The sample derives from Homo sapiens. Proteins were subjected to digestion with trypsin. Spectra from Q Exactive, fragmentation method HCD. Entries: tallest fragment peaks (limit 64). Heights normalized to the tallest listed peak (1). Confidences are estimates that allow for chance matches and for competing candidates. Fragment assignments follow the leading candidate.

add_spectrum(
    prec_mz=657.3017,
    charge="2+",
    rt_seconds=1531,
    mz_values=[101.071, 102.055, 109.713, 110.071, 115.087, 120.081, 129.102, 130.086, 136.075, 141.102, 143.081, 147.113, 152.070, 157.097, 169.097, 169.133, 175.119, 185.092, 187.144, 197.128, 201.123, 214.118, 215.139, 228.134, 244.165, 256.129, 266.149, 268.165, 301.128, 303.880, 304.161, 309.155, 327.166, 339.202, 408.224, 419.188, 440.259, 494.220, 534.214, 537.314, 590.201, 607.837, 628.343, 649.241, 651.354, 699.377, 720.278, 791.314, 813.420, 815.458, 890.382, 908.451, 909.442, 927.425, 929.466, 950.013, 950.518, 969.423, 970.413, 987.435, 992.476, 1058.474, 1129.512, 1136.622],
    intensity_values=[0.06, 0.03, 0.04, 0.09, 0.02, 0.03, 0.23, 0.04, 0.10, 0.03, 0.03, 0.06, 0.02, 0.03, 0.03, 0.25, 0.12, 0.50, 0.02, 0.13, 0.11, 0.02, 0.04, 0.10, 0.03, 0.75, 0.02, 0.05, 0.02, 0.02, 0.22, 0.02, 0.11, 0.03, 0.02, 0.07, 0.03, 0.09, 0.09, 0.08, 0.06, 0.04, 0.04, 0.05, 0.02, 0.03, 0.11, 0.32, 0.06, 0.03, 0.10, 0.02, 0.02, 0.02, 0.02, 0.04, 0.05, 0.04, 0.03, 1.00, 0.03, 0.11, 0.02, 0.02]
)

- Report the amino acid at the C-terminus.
  R (arginine).

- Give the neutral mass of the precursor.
  Taking the proton mass 1.00728 off the m/z and then multiplying by 2 gives 1312.589 Da.

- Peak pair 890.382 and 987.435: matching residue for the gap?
  Peak-to-peak difference 97.053; matches proline (P), residue mass 97.053.

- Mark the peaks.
  987.44 y9
256.13 b3
185.09 b2
791.31 y7
169.13 int(PV-CO)
304.16 y2
197.13 int(PV)
175.12 y1
327.17 b4
720.28 y6
1058.47 y10
228.13 a3
890.38 y8
534.21 y4
494.22 y9^2+
419.19 y3
268.17 int(APV)
649.24 y5
969.42 y9-H2O
157.10 a2
102.06 immonium E
143.08 int(AA)
169.10 int(AP)
970.41 y9-NH3
141.10 int(AP-CO)
339.20 int(AAPV)
309.16 b4-H2O
214.12 int(AAA)
1129.51 y11
115.09 int(AA-CO)

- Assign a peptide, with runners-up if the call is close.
  [Acetyl]-AAAAPVAADDDER, confident

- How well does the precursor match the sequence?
  The calculated m/z is 657.3020, so the error is -0.5 ppm.

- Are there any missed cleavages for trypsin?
  Missed cleavages: none.